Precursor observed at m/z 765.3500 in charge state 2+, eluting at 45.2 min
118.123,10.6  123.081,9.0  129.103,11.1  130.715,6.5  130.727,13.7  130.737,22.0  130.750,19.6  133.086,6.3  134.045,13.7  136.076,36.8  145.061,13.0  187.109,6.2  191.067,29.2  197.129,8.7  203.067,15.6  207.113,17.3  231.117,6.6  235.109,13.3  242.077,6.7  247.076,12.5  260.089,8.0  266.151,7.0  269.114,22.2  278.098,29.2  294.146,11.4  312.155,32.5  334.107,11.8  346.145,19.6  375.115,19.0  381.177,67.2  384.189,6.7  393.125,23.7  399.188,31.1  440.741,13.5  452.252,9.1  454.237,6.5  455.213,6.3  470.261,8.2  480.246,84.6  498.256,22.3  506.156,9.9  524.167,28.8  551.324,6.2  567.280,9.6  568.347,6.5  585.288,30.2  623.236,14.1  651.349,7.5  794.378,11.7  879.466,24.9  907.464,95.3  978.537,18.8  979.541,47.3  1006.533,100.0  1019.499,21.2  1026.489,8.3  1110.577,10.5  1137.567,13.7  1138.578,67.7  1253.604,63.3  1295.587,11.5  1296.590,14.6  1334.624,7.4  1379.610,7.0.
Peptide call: YASGRTTGIVMDSGD 0.99
Molecular formula: C62H100N18O25S; Error: +1.7 ppm; Cleavages seen: 8 of 14
Ion assignments:
118.123,10.6[unknown]  123.081,9.0[unknown]  129.103,11.1[unknown]  130.715,6.5[unknown]  130.727,13.7[unknown]  130.737,22.0[unknown]  130.750,19.6[unknown]  133.086,6.3[unknown]  134.045,13.7[y1]  136.076,36.8[Y immonium]  145.061,13.0[unknown]  187.109,6.2[unknown]  191.067,29.2[y2]  197.129,8.7[unknown]  203.067,15.6[unknown]  207.113,17.3[a2]  231.117,6.6[unknown]  235.109,13.3[b2]  242.077,6.7[unknown]  247.076,12.5[unknown]  260.089,8.0[y3-H2O]  266.151,7.0[unknown]  269.114,22.2[unknown]  278.098,29.2[y3]  294.146,11.4[a3]  312.155,32.5[unknown]  334.107,11.8[int(MDS)]  346.145,19.6[int(VMD)]  375.115,19.0[y4-H2O]  381.177,67.2[unknown]  384.189,6.7[unknown]  393.125,23.7[y4]  399.188,31.1[unknown]  440.741,13.5[unknown]  452.252,9.1[unknown]  454.237,6.5[b9 2+]  455.213,6.3[unknown]  470.261,8.2[unknown]  480.246,84.6[unknown]  498.256,22.3[unknown]  506.156,9.9[y5-H2O]  524.167,28.8[y5]  551.324,6.2[unknown]  567.280,9.6[unknown]  568.347,6.5[unknown]  585.288,30.2[unknown]  623.236,14.1[y6]  651.349,7.5[unknown]  794.378,11.7[b8]  879.466,24.9[a9]  907.464,95.3[b9]  978.537,18.8[a10]  979.541,47.3[unknown]  1006.533,100.0[b10]  1019.499,21.2[unknown]  1026.489,8.3[unknown]  1110.577,10.5[unknown]  1137.567,13.7[b11]  1138.578,67.7[unknown]  1253.604,63.3[unknown]  1295.587,11.5[y13]  1296.590,14.6[y13 isotope]  1334.624,7.4[unknown]  1379.610,7.0[b14-NH3].

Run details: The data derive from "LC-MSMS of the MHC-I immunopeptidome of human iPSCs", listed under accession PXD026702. The sample was taken from Homo sapiens. Recorded for this sample: strain: Fibro-iPSC; material: cells; treatment: untreated; extract: MHC class I immunoprecipitation (W6/32). Prep note: protease digestion skipped. Instrument used: Q Exactive HF.